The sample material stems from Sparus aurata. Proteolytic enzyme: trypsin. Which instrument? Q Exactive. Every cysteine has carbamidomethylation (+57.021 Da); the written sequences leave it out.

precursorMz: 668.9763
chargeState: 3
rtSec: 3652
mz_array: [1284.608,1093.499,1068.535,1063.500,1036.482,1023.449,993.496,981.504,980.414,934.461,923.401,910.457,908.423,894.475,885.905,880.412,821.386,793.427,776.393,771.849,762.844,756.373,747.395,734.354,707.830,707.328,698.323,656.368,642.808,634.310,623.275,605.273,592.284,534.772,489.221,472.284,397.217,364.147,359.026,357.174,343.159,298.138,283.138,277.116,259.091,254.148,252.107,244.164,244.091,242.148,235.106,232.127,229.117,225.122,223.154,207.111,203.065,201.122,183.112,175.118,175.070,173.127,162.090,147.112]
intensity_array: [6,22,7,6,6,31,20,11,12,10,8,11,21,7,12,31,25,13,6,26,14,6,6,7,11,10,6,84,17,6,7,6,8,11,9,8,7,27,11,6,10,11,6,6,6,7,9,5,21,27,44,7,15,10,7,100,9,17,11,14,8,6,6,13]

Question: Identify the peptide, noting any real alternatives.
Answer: SFEVEETDSSTHPSPLSR (0.99)

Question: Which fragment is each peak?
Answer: int(LS-CO) (173.127) | int(SS) (175.070) | y1 (175.118) | int(LS-H2O) (183.112) | int(LS) (201.122) | int(DS) (203.065) | a2 (207.111) | int(EV) (229.117) | b2 (235.106) | int(EE) (259.091) | int(FE) (277.116) | b3 (364.147) | y7++ (397.217) | y4 (472.284) | y10++ (534.772) | y11++ (592.284) | y12++ (642.808) | y6 (656.368) | y13-H2O++ (698.323) | y13++ (707.328) | y13++ M+1 (707.830) | y14-H2O++ (762.844) | y14++ (771.849) | y7-NH3 (776.393) | y7 (793.427) | y15++ (821.386) | y16++ (885.905) | y8 (894.475) | y9 (981.504) | y10 (1068.535) | y12 (1284.608)

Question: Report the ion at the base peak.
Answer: The peak at m/z 207.111 is assigned to a2, which represents the first 2 residues (SF), charge 1+, minus CO.